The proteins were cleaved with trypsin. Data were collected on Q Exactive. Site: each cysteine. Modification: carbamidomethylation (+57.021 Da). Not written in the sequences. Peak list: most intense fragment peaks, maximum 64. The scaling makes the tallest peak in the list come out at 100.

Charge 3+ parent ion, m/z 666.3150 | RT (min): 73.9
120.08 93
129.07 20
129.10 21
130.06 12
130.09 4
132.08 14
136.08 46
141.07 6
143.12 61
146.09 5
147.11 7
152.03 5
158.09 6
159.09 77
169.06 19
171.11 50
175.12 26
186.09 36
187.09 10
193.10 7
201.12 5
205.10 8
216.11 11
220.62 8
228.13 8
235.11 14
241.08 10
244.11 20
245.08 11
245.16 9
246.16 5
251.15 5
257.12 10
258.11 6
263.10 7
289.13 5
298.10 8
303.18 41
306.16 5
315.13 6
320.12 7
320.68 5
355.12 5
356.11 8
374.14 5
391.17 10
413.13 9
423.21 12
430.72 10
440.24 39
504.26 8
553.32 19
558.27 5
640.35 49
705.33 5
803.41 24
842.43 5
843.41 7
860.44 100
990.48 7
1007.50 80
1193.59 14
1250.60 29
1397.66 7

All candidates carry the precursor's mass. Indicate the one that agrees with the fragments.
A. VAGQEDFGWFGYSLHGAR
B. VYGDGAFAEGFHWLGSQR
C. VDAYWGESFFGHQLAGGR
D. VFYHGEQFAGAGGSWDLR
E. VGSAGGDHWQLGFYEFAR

A; VAGQEDFGWFGYSLHGAR. Count the b and y ions that match: 18 for A, 2 for B, 1 for C, 1 for D and 2 for E.

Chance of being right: 99%
Peaks accounted for:
m/z 120.08: Imm-F
m/z 129.07: int AG
m/z 136.08: Imm-Y
m/z 143.12: a2
m/z 158.09: y1-NH3
m/z 159.09: Imm-W
m/z 171.11: b2
m/z 175.12: y1
m/z 186.09: int GQ
m/z 201.12: int SL
m/z 205.10: int FG
m/z 216.11: int GW-CO
m/z 220.62: y4 2+
m/z 228.13: b3
m/z 235.11: int DF-CO
m/z 244.11: int GW
m/z 245.08: int ED
m/z 246.16: y2
m/z 251.15: int LH
m/z 257.12: int AGQ
m/z 258.11: int QE
m/z 263.10: int DF
m/z 303.18: y3
m/z 315.13: int GQE
m/z 320.12: int DFG
m/z 320.68: y6 2+
m/z 391.17: int FGW
m/z 423.21: y4-NH3
m/z 430.72: y8 2+
m/z 440.24: y4
m/z 504.26: y9 2+
m/z 553.32: y5
m/z 640.35: y6
m/z 803.41: y7
m/z 842.43: y8-H2O
m/z 843.41: y8-NH3
m/z 860.44: y8
m/z 990.48: y9-NH3
m/z 1007.50: y9
m/z 1193.59: y10
m/z 1250.60: y11
m/z 1397.66: y12